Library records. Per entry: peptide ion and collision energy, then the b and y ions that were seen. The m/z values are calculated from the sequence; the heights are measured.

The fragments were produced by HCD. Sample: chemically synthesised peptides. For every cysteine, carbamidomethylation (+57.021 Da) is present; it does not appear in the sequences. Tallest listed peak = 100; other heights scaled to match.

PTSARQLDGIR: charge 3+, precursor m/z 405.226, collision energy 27
{175.119, 11} <y1>
{199.108, 5} <b2>
{257.143, 1} <b5 2+>
{345.224, 20} <y3>
{429.251, 1} <y7 2+>
{435.227, 4} <b8 2+>
{460.251, 9} <y4>
{464.770, 4} <y8 2+>
{508.286, 58} <y9 2+>
{513.278, 1} <b5>
{520.280, 1} <b10 2+>
{558.810, 100} <y10 2+>
{573.336, 2} <y5>
{641.337, 1} <b6>
{701.394, 2} <y6>

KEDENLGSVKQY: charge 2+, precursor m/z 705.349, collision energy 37
{182.081, 100} <y1>
{258.145, 37} <b2>
{310.140, 61} <y2>
{438.235, 53} <y3>
{616.257, 39} <b5>
{873.395, 71} <b8>
{972.463, 71} <b9>
{1100.558, 53} <b10>

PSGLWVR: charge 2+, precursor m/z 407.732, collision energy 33
{175.119, 12} <y1>
{185.092, 8} <b2>
{242.114, 6} <b3>
{274.187, 3} <y2>
{355.198, 1} <b4>
{460.267, 12} <y3>
{541.277, 1} <b5>
{573.351, 5} <y4>
{630.372, 38} <y5>
{640.345, 1} <b6>
{717.404, 100} <y6>

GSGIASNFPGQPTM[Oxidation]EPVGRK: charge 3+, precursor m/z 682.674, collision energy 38
{145.061, 14} <b2>
{147.113, 5} <y1>
{202.082, 70} <b3>
{278.682, 4} <y5 2+>
{303.214, 4} <y2>
{315.166, 15} <b4>
{360.235, 25} <y3>
{386.203, 6} <b5>
{416.721, 3} <y7 2+>
{459.304, 5} <y4>
{467.245, 5} <y8 2+>
{473.235, 2} <b6>
{515.771, 36} <y9 2+>
{556.357, 100} <y5>
{608.311, 7} <y11 2+>
{656.838, 54} <y12 2+>
{685.399, 22} <y6>
{730.372, 11} <y13 2+>
{734.347, 2} <b8>
{787.393, 2} <y14 2+>
{830.909, 2} <y15 2+>
{832.435, 12} <y7>
{866.428, 3} <y16 2+>
{933.482, 8} <y8>
{1030.535, 82} <y9>
{1158.594, 3} <y10>
{1215.615, 12} <y11>
{1312.668, 29} <y12>

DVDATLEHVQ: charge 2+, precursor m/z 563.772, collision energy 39
{147.076, 46} <y1>
{215.103, 100} <b2>
{246.145, 26} <y2>
{313.169, 1} <y5 2+>
{330.130, 64} <b3>
{363.693, 1} <y6 2+>
{383.204, 100} <y3>
{401.167, 3} <b4>
{512.246, 27} <y4>
{625.330, 16} <y5>
{726.378, 17} <y6>
{797.415, 9} <y7>
{881.400, 1} <b8>
{912.442, 20} <y8>

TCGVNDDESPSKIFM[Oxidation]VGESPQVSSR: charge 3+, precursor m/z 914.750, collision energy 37
{175.119, 19} <y1>
{262.086, 67} <b2>
{262.151, 7} <y2>
{319.107, 76} <b3>
{337.185, 5} <y6 2+>
{349.183, 28} <y3>
{418.175, 15} <b4>
{448.251, 12} <y4>
{532.218, 2} <b5>
{576.310, 4} <y5>
{647.245, 2} <b6>
{673.363, 60} <y6>
{760.395, 56} <y7>
{790.909, 2} <y14 2+>
{882.951, 7} <y16 2+>
{889.437, 21} <y8>
{926.467, 7} <y17 2+>
{946.459, 100} <y9>
{978.347, 1} <b9>
{990.988, 1} <y18 2+>
{1045.527, 48} <y10>
{1048.502, 3} <y19 2+>
{1106.015, 2} <y20 2+>
{1163.037, 3} <y21 2+>
{1192.563, 11} <y11>
{1241.082, 2} <y23 2+>
{1339.631, 17} <y12>
{1452.715, 7} <y13>
{1764.895, 3} <y16>

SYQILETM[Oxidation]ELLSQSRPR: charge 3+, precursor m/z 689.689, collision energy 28
{175.119, 4} <y1>
{251.103, 18} <b2>
{272.172, 2} <y2>
{322.185, 2} <y5 2+>
{379.161, 29} <b3>
{422.243, 2} <y7 2+>
{478.785, 2} <y8 2+>
{492.245, 8} <b4>
{543.307, 4} <y9 2+>
{616.824, 5} <y10 2+>
{667.348, 26} <y11 2+>
{731.870, 56} <y12 2+>
{734.372, 4} <b6>
{788.412, 100} <y13 2+>
{844.954, 93} <y14 2+>
{908.983, 58} <y15 2+>
{1111.498, 4} <b9>

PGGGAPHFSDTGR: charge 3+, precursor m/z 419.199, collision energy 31
{155.081, 20} <b2>
{175.119, 22} <y1>
{287.640, 39} <b7 2+>
{333.188, 55} <y3>
{340.162, 41} <b5>
{361.174, 5} <b8 2+>
{410.191, 37} <y7 2+>
{437.214, 39} <b6>
{448.215, 9} <y4>
{458.717, 83} <y8 2+>
{522.747, 6} <y10 2+>
{535.247, 57} <y5>
{551.257, 29} <y11 2+>
{574.273, 7} <b7>
{579.768, 73} <y12 2+>
{682.315, 100} <y6>
{819.374, 16} <y7>
{916.427, 31} <y8>

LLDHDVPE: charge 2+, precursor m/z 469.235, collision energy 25
{148.060, 3} <y1>
{227.175, 4} <b2>
{245.113, 100} <y2>
{297.648, 1} <b5 2+>
{342.202, 1} <b3>
{344.182, 1} <y3>
{347.182, 2} <b6 2+>
{395.708, 7} <b7 2+>
{412.693, 1} <y7 2+>
{479.261, 2} <b4>
{594.288, 16} <b5>
{596.267, 1} <y5>
{693.357, 86} <b6>
{711.294, 11} <y6>
{790.409, 1} <b7>
{824.378, 7} <y7>

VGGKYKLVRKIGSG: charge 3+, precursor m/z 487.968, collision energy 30
{157.097, 6} <b2>
{163.071, 2} <y2>
{333.177, 1} <y4>
{373.732, 1} <b7 2+>
{415.266, 2} <y8 2+>
{479.314, 3} <y9 2+>
{560.846, 17} <y10 2+>
{617.373, 2} <y6>
{621.906, 3} <b11 2+>
{624.893, 4} <y11 2+>
{650.417, 2} <b12 2+>
{653.404, 20} <y12 2+>
{681.914, 100} <y13 2+>
{716.441, 3} <y7>
{829.525, 5} <y8>
{957.620, 2} <y9>
{1120.684, 1} <y10>

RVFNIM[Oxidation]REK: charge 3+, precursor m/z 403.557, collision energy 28
{147.113, 12} <y1>
{256.177, 33} <b2>
{259.148, 3} <b4 2+>
{290.150, 4} <y4 2+>
{346.692, 10} <y5 2+>
{403.245, 54} <b3>
{432.257, 13} <y3>
{467.258, 4} <b7 2+>
{517.288, 100} <b4>
{531.779, 11} <b8 2+>
{579.292, 33} <y4>
{630.372, 9} <b5>
{692.376, 12} <y5>

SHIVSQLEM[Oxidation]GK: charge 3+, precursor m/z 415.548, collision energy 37
{147.113, 32} <y1>
{204.134, 27} <y2>
{225.098, 100} <b2>
{338.182, 75} <b3>
{351.170, 15} <y3>
{437.251, 16} <b4>
{480.212, 12} <y4>
{524.283, 5} <b5>
{593.296, 12} <y5>

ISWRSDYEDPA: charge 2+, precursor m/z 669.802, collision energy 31
{187.108, 81} <y2>
{201.123, 3} <b2>
{302.135, 10} <y3>
{543.304, 4} <b4>
{576.751, 2} <b9 2+>
{745.363, 11} <b6>
{908.426, 6} <b7>
{1037.469, 17} <b8>
{1138.480, 3} <y9>
{1152.496, 100} <b9>
{1225.512, 3} <y10>

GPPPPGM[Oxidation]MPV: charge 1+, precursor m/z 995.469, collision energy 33
{155.081, 79} <b2>
{215.139, 13} <y2>
{252.134, 58} <b3>
{349.187, 58} <b4>
{446.240, 13} <b5>
{503.261, 10} <b6>
{647.289, 21} <y6>
{650.297, 8} <b7>
{744.342, 98} <y7>
{781.337, 16} <b8>
{841.395, 100} <y8>
{938.447, 10} <y9>